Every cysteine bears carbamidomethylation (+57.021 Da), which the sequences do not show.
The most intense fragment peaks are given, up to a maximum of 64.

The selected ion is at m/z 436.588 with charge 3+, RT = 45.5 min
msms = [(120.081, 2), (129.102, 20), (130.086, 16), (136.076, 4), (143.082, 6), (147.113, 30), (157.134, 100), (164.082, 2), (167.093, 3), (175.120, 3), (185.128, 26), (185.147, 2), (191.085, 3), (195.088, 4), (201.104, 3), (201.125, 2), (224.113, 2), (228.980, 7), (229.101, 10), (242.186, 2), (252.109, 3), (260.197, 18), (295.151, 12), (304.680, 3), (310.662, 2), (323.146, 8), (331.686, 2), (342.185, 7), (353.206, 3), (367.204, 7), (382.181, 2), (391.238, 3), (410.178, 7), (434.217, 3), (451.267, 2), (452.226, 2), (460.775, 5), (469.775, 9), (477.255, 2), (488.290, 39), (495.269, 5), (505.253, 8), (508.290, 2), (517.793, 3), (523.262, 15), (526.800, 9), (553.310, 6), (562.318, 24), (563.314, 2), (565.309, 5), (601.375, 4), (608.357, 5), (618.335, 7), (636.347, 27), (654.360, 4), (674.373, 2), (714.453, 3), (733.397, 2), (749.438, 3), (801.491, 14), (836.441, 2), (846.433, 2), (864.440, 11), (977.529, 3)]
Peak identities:
| m/z | ion |
|---|---|
| 147.113 | y1 |
| 260.197 | y2 |
| 391.238 | y3 |
| 488.290 | y4 |
| 601.375 | y5 |
| 714.453 | y6 |
| 801.491 | y7 |
| 469.775 | y8 2+ |
| 526.800 | y10 2+ |
| 562.318 | y11 2+ |
| 185.128 | b2 |
| 129.102 | y1-H2O |
| 130.086 | y1-NH3 |
| 242.186 | y2-H2O |
| 460.775 | y8-H2O 2+ |
| 517.793 | y10-H2O 2+ |
| 553.310 | y11-H2O 2+ |
| 157.134 | a2 |
| 167.093 | int(GH-CO) |
| 195.088 | int(GH) |
| 201.104 | int(PM-CO) |
| 201.125 | int(SL) |
| 229.101 | int(PM) |
| 252.109 | int(GGH) |
| 323.146 | int(AGGH) |
| 342.185 | int(IPM) |
| 451.267 | int(HSLI) |
Peptide matches:
1) ALAGGHSLIPMLK | 99%
Modified residues: none | Chemical formula: C59H102N16O15S | Calculated monoisotopic mass: 1306.7431 Da | Share of listed intensity explained: 68% | Bond coverage: 10 of 12 | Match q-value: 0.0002

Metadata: Recorded for this sample: organism: Metallosphaera javensis; material: whole cells; treatment: none (host monoculture). Protein cleavage by trypsin. Which instrument and fragmentation? Orbitrap Exploris 480 and HCD.